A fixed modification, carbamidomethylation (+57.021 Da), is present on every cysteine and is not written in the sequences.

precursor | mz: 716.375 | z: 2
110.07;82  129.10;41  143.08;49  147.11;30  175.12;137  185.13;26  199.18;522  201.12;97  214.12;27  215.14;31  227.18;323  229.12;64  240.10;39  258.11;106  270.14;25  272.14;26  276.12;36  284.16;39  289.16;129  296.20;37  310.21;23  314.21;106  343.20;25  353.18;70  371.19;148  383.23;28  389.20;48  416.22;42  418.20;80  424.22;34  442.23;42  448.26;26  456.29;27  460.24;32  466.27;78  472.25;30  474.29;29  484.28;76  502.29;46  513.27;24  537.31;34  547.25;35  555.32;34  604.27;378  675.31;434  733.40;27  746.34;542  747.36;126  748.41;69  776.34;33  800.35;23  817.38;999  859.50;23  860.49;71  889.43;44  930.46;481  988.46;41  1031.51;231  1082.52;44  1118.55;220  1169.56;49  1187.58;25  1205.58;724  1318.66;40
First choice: LLSSTLAAAGEENR 99%
Molecular formula: C59H102N18O23; Intensity explained: 81%; Backbone bonds with an ion: 13 of 13; Protein: Tryptophan synthase alpha chain (trpA, A0ABY3Z9Y0); Taxon: Streptomyces rimosus; Observed mass: 1430.735 Da
Fragment matches:
143.08 int AA
175.12 y1+
185.13 int LA
199.18 a2+
201.12 int LS
214.12 int AAA
215.14 int TL
227.18 b2+
240.10 int AGE-H2O
258.11 int AGE
272.14 y2-NH3+
276.12 int SST
289.16 y2+
296.20 b3-H2O+
314.21 b3+
383.23 b4-H2O+
389.20 int LSST
418.20 y3+
474.29 a5+
484.28 b5-H2O+
502.29 b5+
547.25 y4+
604.27 y5+
675.31 y6+
746.34 y7+
800.35 y8-NH3+
817.38 y8+
930.46 y9+
1031.51 y10+
1118.55 y11+
1187.58 y12-H2O+
1205.58 y12+
1318.66 y13+

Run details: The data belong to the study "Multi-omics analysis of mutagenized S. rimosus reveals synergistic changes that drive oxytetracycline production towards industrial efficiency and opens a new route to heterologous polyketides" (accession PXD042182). The specimen is from Streptomyces rimosus subsp. rimosus. Sample conditions: material: cells. The protein sample was treated with trypsin for digestion. Data acquired on Q Exactive HF. Fragments with a clear isotope pattern were recalculated as singly charged ions.